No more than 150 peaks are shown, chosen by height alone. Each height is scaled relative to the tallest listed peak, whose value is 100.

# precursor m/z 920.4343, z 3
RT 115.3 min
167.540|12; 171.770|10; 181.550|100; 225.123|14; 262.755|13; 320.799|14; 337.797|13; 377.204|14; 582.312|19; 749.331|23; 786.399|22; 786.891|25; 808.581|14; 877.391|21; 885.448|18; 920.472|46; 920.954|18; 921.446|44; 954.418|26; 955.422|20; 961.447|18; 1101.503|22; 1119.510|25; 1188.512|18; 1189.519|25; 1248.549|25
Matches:
  EHGAETDTLFSPLIEELQNEETEK - 0.90
Modifications: none | Elemental formula: C118H183N29O47 | Calculated mass: 2758.2821 Da | Error: -0.4 ppm | Cleavages seen: 8 of 23 | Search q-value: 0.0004 | Protein: Sterile alpha motif domain-containing protein 9-like (Samd9l, Q69Z37) | Residues: 1037-1060 | Organism: Mus musculus
Peak identities:
* 377.204 = y3
* 582.312 = int. PLIEE
* 749.331 = y6
* 786.399 = y13++
* 877.391 = y7
* 954.418 = b9
* 955.422 = b9 iso1
* 1101.503 = b10
* 1119.510 = y9
* 1188.512 = b11
* 1189.519 = b11 iso1
* 1248.549 = y10

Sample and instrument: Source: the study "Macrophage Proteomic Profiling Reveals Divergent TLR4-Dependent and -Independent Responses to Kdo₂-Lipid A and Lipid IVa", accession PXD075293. Material from Mus musculus was analysed. Immortalized mouse bone-marrow-derived macrophages were stimulated with hexa-acylated Kdo2-lipid A or tetra-acylated lipid IVa extracellularly, by transfection, or by Pam3CSK4 priming followed by transfection (non-canonical inflammasome stimulation), and profiled by label-free proteomics. These runs are a pilot comparing acyloxyacyl hydrolase (AOAH) knockout and wild-type macrophages under double stimulation with Kdo2-lipid A. Protein digestion was performed with trypsin. Spectra were acquired by HCD fragmentation; the instrument was LTQ Orbitrap Elite.